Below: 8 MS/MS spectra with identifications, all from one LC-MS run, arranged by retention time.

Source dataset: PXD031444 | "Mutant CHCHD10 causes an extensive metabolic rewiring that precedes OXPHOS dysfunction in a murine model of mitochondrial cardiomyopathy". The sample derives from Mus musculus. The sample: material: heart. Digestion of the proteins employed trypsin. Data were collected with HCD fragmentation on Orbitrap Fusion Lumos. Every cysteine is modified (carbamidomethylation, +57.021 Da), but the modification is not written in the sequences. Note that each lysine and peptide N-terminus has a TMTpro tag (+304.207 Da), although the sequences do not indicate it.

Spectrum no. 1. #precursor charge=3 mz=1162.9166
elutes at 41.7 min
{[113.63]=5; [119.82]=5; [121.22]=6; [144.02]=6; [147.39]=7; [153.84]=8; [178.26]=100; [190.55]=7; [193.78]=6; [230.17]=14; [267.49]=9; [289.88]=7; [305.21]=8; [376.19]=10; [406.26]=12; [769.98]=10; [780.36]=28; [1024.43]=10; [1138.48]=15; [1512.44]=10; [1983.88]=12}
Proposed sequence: TFCSEPEKVDKDNEDFQESNR
Confidence: probable
Chemical formula: C130[13C]21H235N33[15N]6O52S
Calculated monoisotopic mass: 3485.7191 Da
Matched intensity: 28%
Cleavages seen: 5 of 20
From protein: Ceruloplasmin (Cp, Q61147)
Measured neutral mass: 3485.728 Da
Identified fragments: 376.19 = y3 | 780.36 = y6 | 1024.43 = y8 | 1138.48 = y9 | 406.26 = b1 | 305.21 = cleaved tag

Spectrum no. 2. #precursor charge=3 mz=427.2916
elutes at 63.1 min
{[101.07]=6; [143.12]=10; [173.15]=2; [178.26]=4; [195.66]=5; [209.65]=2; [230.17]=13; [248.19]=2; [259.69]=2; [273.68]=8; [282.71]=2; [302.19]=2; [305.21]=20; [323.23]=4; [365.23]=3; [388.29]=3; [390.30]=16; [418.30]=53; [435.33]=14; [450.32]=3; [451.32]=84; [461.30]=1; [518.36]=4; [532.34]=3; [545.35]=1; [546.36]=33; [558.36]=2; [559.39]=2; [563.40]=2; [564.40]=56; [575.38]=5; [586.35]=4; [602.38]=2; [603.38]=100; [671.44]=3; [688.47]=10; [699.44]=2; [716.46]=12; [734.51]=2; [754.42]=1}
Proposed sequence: LGAGLIK
Confidence: probable
Chemical formula: C47[13C]14H108N10[15N]4O14
Calculated monoisotopic mass: 1278.8521 Da
Matched intensity: 79%
Cleavages seen: 5 of 6
From protein: Lipase maturation factor 1 (Lmf1, Q3U3R4)
Measured neutral mass: 1278.853 Da
Identified fragments: 451.32 = y1 | 564.40 = y2 | 282.71 = y2 2+ | 734.51 = y4 | 418.30 = b1 | 546.36 = b3 | 603.38 = b4 | 716.46 = b5 | 390.30 = a1 | 518.36 = a3 | 575.38 = a4 | 688.47 = a5 | 305.21 = cleaved tag

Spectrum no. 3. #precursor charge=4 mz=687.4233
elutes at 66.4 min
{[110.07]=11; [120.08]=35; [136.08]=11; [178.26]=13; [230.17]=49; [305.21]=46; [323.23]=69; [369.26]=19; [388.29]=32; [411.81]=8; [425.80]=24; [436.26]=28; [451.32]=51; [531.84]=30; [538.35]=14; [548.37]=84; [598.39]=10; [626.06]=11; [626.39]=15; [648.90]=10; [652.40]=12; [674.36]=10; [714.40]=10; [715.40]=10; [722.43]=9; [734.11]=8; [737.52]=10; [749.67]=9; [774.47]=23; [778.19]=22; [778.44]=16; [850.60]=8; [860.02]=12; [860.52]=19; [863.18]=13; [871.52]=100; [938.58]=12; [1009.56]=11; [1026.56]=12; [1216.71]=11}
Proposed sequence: KLPDSFFKPPEPK
Confidence: confident
Chemical formula: C106[13C]28H212N20[15N]8O31
Calculated monoisotopic mass: 2745.6575 Da
Matched intensity: 58%
Cleavages seen: 9 of 12
From protein: Transcriptional coactivator YAP1 (Yap1, P46938)
Measured neutral mass: 2745.664 Da
Identified fragments: 451.32 = y1 | 548.37 = y2 | 774.47 = y4 | 871.52 = y5 | 436.26 = y5 2+ | 737.52 = b1 | 369.26 = b1 2+ | 850.60 = b2 | 425.80 = b2 2+ | 531.84 = b4 2+ | 648.90 = b6 2+ | 722.43 = b7 2+ | 938.58 = b8 2+ | 626.06 = b8 3+ | 1026.56 = int PDSFFK | 120.08 = immonium F | 305.21 = cleaved tag | 626.39 = b8 3+ 13C

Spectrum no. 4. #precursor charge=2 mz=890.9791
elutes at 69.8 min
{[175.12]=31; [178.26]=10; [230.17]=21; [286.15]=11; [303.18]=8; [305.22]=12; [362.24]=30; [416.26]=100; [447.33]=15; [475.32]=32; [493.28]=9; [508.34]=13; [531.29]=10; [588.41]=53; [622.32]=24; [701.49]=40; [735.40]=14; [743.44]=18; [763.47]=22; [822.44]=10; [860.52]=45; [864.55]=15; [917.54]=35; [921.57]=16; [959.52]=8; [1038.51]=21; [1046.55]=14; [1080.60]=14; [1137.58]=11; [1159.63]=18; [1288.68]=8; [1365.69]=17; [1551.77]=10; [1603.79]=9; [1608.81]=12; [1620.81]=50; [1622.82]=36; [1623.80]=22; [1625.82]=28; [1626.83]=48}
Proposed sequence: GMELSSEVLDIQR
Confidence: confident
Chemical formula: C69[13C]7H130N18[15N]2O26S
Calculated monoisotopic mass: 1779.9361 Da
Matched intensity: 41%
Cleavages seen: 11 of 12
From protein: Nebulette (Nebl, Q0II04)
Measured neutral mass: 1779.944 Da
Identified fragments: 175.12 = y1 | 303.18 = y2 | 416.26 = y3 | 531.29 = y4 | 743.44 = y6 | 959.52 = y8 | 1046.55 = y9 | 1159.63 = y10 | 1288.68 = y11 | 362.24 = b1 | 493.28 = b2 | 622.32 = b3 | 735.40 = b4 | 822.44 = b5 | 1038.51 = b7 | 1137.58 = b8 | 1365.69 = b10 | 286.15 = y2-NH3 | 305.22 = cleaved tag

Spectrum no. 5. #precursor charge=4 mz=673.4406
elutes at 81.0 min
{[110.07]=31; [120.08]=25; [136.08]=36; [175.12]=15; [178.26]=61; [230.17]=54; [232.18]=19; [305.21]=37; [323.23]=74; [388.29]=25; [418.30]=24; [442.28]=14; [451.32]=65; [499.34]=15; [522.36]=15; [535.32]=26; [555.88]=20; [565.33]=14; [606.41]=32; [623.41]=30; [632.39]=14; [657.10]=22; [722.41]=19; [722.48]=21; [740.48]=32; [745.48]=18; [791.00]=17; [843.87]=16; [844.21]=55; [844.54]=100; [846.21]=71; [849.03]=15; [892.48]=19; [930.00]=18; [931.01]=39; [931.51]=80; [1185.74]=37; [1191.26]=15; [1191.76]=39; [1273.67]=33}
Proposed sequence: LKFLTPLKDVTAK
Confidence: confident
Chemical formula: C102[13C]28H220N20[15N]8O30
Calculated monoisotopic mass: 2689.7252 Da
Matched intensity: 27%
Cleavages seen: 8 of 12
From protein: Titin (Ttn, A2ASS6)
Measured neutral mass: 2689.733 Da
Identified fragments: 451.32 = y1 | 522.36 = y2 | 623.41 = y3 | 722.48 = y4 | 740.48 = y8 2+ | 791.00 = y9 2+ | 418.30 = b1 | 499.34 = b3 2+ | 555.88 = b4 2+ | 606.41 = b5 2+ | 657.10 = b9 3+ | 120.08 = immonium F | 305.21 = cleaved tag

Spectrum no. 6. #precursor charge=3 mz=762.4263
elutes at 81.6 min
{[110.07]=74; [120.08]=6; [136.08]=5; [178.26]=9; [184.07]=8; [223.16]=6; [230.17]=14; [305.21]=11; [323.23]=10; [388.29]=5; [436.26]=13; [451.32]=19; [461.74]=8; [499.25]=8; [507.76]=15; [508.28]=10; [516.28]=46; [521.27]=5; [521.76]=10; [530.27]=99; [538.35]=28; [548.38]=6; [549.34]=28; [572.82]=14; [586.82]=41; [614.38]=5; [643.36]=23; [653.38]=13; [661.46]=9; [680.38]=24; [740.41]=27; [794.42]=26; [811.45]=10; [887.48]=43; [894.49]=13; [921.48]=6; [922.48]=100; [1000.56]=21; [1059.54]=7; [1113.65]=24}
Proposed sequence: MLMNQHILIFSDSK
Confidence: confident
Chemical formula: C90[13C]14H171N21[15N]4O27S2
Calculated monoisotopic mass: 2284.2569 Da
Matched intensity: 77%
Cleavages seen: 13 of 13
From protein: [Pyruvate dehydrogenase (acetyl-transferring)] kinase isozyme 4, mitochondrial (Pdk4, O70571)
Measured neutral mass: 2284.257 Da
Identified fragments: 451.32 = y1 | 538.35 = y2 | 653.38 = y3 | 740.41 = y4 | 887.48 = y5 | 1000.56 = y6 | 1113.65 = y7 | 436.26 = b1 | 549.34 = b2 | 680.38 = b3 | 794.42 = b4 | 922.48 = b5 | 1059.54 = b6 | 530.27 = b6 2+ | 586.82 = b7 2+ | 643.36 = b8 2+ | 521.27 = b6-H2O 2+ | 521.76 = b6-NH3 2+ | 894.49 = a5 | 110.07 = immonium H | 120.08 = immonium F | 305.21 = cleaved tag

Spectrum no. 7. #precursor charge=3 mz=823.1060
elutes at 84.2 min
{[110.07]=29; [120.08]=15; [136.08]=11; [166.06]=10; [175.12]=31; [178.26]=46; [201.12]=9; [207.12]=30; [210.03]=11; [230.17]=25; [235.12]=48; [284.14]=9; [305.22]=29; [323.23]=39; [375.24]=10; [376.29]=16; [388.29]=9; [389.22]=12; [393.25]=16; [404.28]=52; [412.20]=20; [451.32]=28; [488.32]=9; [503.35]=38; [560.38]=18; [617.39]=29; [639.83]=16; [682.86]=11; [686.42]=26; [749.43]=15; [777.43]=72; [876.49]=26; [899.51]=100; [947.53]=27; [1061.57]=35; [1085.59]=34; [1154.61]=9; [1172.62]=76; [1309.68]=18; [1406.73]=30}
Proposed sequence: VVGGCVANPHSWPWQISLR
Confidence: confident
Chemical formula: C106[13C]7H172N30[15N]2O28S
Calculated monoisotopic mass: 2466.2915 Da
Matched intensity: 77%
Cleavages seen: 15 of 18
From protein: Plasminogen (Plg, P20918)
Measured neutral mass: 2466.296 Da
Identified fragments: 175.12 = y1 | 375.24 = y3 | 488.32 = y4 | 899.51 = y7 | 1085.59 = y8 | 1172.62 = y9 | 1309.68 = y10 | 1406.73 = y11 | 404.28 = b1 | 503.35 = b2 | 560.38 = b3 | 617.39 = b4 | 777.43 = b5 | 876.49 = b6 | 947.53 = b7 | 1061.57 = b8 | 1154.61 = y9-H2O | 639.83 = b10-NH3 2+ | 682.86 = b11-H2O 2+ | 376.29 = a1 | 749.43 = a5 | 201.12 = int IS | 207.12 = int PH-CO | 235.12 = int PH | 284.14 = int WP | 412.20 = int PWQ | 110.07 = immonium H | 305.22 = cleaved tag

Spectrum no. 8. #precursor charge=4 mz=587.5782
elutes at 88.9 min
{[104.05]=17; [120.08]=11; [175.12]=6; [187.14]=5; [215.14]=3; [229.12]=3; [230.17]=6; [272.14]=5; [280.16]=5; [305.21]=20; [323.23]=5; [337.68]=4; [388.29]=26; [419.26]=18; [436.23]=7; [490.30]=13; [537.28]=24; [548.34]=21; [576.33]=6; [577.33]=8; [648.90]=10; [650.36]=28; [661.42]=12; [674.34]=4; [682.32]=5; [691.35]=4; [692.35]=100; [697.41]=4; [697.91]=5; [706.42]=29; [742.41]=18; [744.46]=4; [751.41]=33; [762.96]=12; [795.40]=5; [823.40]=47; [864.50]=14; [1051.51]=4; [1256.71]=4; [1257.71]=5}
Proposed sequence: NASDMIDKLTLTFNR
Confidence: confident
Chemical formula: C90[13C]14H173N23[15N]4O31S
Calculated monoisotopic mass: 2346.2863 Da
Matched intensity: 87%
Cleavages seen: 13 of 14
From protein: ATP synthase F(1) complex subunit gamma, mitochondrial (Atp5f1c, Q91VR2)
Measured neutral mass: 2346.284 Da
Identified fragments: 175.12 = y1 | 436.23 = y3 | 537.28 = y4 | 650.36 = y5 | 751.41 = y6 | 864.50 = y7 | 648.90 = y8 2+ | 706.42 = y9 2+ | 762.96 = y10 2+ | 419.26 = b1 | 490.30 = b2 | 577.33 = b3 | 692.35 = b4 | 823.40 = b5 | 1051.51 = b7 | 742.41 = b8 2+ | 272.14 = y2-NH3 | 697.41 = y9-H2O 2+ | 674.34 = b4-H2O | 795.40 = a5 | 187.14 = int LT-CO | 215.14 = int LT | 229.12 = int ID | 548.34 = int DK | 661.42 = int IDK | 104.05 = immonium M | 120.08 = immonium F | 305.21 = cleaved tag | 697.91 = y9-H2O 2+ 13C